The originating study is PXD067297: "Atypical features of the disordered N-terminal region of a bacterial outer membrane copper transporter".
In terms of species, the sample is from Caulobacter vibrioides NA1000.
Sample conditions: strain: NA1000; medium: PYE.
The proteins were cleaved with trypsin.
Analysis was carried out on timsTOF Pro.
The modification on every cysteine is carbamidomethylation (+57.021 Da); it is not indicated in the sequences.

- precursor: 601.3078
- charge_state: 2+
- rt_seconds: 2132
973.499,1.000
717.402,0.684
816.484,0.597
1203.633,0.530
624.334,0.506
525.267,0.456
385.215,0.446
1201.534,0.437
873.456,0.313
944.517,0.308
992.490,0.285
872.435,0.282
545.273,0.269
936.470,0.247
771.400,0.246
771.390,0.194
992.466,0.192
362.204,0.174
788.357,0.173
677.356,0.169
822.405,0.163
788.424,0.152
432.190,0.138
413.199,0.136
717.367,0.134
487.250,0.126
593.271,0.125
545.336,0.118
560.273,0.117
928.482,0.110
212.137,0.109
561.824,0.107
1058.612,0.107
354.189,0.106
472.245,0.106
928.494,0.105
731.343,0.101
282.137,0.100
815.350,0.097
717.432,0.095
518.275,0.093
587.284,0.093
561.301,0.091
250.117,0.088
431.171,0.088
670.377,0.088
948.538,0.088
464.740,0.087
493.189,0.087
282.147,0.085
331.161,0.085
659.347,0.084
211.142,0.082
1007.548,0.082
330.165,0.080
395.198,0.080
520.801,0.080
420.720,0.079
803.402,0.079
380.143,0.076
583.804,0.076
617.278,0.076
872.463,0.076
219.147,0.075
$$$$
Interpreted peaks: {"362.204": "y(3)", "525.267": "y(4)", "624.334": "y(5)", "771.400": "y(6)", "872.463": "y(7)", "973.499": "y(8)", "487.250": "y(8)++", "330.165": "b(3)", "677.356": "b(6)", "413.199": "b(4)-H2O", "560.273": "b(5)-H2O", "659.347": "b(6)-H2O", "822.405": "b(7)-H2O"}
Top candidate: DITTFVYSQK, almost certain
Modifications: none; Chemical formula: C55H84N12O18; Monoisotopic mass: 1200.6027 Da; Precursor error: -1.3 ppm; Share of listed intensity explained: 28%; From protein: TonB-dependent receptor (CCNA_01189, A0A0H3C7B9); Order not shown by the fragments: D1-I2, S8-K10